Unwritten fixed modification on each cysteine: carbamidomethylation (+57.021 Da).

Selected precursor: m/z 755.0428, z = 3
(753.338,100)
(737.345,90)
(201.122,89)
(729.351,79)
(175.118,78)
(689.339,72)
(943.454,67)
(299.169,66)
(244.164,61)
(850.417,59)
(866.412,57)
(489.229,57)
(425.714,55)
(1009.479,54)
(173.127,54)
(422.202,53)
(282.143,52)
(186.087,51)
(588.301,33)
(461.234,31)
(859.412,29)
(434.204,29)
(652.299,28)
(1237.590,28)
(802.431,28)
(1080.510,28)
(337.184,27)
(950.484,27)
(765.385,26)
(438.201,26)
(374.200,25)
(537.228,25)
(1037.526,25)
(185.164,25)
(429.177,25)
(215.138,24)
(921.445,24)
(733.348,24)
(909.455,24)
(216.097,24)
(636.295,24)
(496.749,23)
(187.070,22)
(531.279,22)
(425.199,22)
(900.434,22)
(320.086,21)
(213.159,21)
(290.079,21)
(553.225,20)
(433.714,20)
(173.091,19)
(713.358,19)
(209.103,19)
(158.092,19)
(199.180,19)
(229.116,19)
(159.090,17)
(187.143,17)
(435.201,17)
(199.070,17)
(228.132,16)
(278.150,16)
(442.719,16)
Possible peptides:
  QGLM(+15.99)TTVHAATASQLTVDGSMK (0.99)
Molecular formula: C93H159N27O34S2
Calculated monoisotopic mass: 2262.0984 Da
Mass error: +3.6 ppm
Intensity explained: 40%
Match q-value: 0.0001
Observed mass: 2262.107 Da
Peak identities: 278.150 [y2]; 422.202 [y4]; 537.228 [y5]; 636.295 [y6]; 737.345 [y7]; 850.417 [y8]; 425.714 [y8 2+]; 1237.590 [y12]; 909.455 [y18 2+]; 186.087 [b2]; 299.169 [b3]; 442.719 [b8 2+]; 921.445 [b18 2+]; 900.434 [y18-H2O 2+]; 282.143 [b3-NH3]; 429.177 [b4-NH3]; 729.351 [b7-H2O]; 866.412 [b8-H2O]; 433.714 [b8-H2O 2+]; 434.204 [b8-NH3 2+]; 1009.479 [b10-NH3]; 158.092 [a2]

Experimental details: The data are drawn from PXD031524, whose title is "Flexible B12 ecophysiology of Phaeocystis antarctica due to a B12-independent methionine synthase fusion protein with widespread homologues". Species: Phaeocystis antarctica. The digestion used trypsin. Spectra from Q Exactive.